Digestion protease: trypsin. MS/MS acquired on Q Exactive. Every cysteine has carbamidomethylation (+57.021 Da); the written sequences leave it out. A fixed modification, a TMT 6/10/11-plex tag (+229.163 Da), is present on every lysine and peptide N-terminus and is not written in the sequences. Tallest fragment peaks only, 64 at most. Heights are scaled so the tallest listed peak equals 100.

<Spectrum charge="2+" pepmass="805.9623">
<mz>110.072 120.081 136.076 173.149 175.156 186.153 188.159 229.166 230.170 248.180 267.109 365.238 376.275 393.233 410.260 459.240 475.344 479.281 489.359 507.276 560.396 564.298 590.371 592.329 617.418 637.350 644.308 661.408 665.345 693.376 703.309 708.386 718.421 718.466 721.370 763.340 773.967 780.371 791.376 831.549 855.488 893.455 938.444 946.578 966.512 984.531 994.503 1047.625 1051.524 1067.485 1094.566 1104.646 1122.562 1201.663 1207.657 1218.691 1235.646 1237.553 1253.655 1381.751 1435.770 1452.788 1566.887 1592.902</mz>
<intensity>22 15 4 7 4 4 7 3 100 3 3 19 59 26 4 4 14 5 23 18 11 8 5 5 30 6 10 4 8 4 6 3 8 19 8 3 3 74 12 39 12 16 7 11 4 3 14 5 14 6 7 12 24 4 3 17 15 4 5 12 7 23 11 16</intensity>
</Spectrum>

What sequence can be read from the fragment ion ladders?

Precursor: m/z 805.9623; charge: 2+; neutral mass: 1609.910 Da.

y ions in order from the C-terminus, measured from water plus a proton (19.018):
y1 376.275: +357.257 = K(+229.16)
y2 489.359: +113.084 = L/I
y3 560.396: +71.037 = A
y4 617.418: +57.022 = G
y5 718.466: +101.048 = T
y6 831.549: +113.083 = L/I
y7 946.578: +115.029 = D
y8 1047.625: +101.047 = T
y9 1104.646: +57.021 = G
y10 1218.691: +114.045 = N
Delta (MH+ - last y): 392.23 = Y with the terminal +229.16

b series, N-terminal residue first, counted from a proton (1.007):
b1 393.233: +392.226 = Y with the terminal +229.16
b2 507.276: +114.043 = N
b3 564.298: +57.022 = G
b4 665.345: +101.047 = T
b5 780.371: +115.026 = D
b6 893.455: +113.084 = L/I
b7 994.503: +101.048 = T
b8 1051.524: +57.021 = G
b9 1122.562: +71.038 = A
b10 1235.646: +113.084 = L/I
End of the b ladder to MH+ - H2O: 357.26 = K(+229.16)

The peptide YNGTDLTGALK is the match, with a theoretical mass of 1609.908 Da. The ladders do not distinguish L from I.

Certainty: very high
Peak annotations:
- cleaved tag, 230.170
- b5, 780.371
- y1, 376.275
- y6, 831.549
- y4, 617.418
- b1, 393.233
- b9, 1122.562
- y2, 489.359
- a1, 365.238
- y5, 718.466
- b2, 507.276
- y10, 1218.691
- b6, 893.455
- b10, 1235.646
- b8, 1051.524
- b7, 994.503
- y9, 1104.646
- y3, 560.396
- y7, 946.578
- b4, 665.345
- b3, 564.298
- a9, 1094.566
- a4, 637.350
- a2, 479.281
- y8, 1047.625
- imm Y, 136.076
- a7, 966.512
- y10-NH3, 1201.663
- b5-NH3, 763.340
- a10, 1207.657